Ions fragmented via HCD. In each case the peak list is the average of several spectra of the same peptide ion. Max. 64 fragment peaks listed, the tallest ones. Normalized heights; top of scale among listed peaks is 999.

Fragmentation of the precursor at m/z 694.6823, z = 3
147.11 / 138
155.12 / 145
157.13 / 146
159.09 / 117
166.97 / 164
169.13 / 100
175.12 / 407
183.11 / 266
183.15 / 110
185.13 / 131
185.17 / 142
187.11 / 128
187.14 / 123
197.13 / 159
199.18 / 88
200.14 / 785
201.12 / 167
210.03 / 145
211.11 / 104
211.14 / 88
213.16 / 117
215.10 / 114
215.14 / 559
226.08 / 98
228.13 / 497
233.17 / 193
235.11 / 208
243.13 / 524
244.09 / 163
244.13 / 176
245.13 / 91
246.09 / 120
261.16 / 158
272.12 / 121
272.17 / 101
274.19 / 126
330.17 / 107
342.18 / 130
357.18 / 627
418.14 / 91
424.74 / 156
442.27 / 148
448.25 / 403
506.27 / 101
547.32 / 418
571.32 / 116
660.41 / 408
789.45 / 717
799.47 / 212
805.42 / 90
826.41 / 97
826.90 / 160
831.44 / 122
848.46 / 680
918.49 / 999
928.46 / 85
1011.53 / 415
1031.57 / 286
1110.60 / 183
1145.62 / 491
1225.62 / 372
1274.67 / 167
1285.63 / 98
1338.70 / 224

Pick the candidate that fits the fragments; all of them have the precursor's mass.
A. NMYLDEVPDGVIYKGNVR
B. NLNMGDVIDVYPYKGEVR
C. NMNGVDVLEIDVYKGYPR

B, sequence NLNMGDVIDVYPYKGEVR.

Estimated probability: 0.99
Labelled peaks: 200.14 is a2 | 848.46 is y7 | 228.13 is b2 | 1011.53 is y8 | 175.12 is y1 | 1225.62 is y10 | 1338.70 is y11 | 1110.60 is y9 | 424.74 is y7 2+ | 342.18 is b3 | 274.19 is y2 | 831.44 is y7-NH3 | 272.12 is GDV internal | 571.32 is y5-NH3 | 211.11 is b2-NH3 | 506.27 is y8 2+ | 418.14 is NMGD internal | 805.42 is y14 2+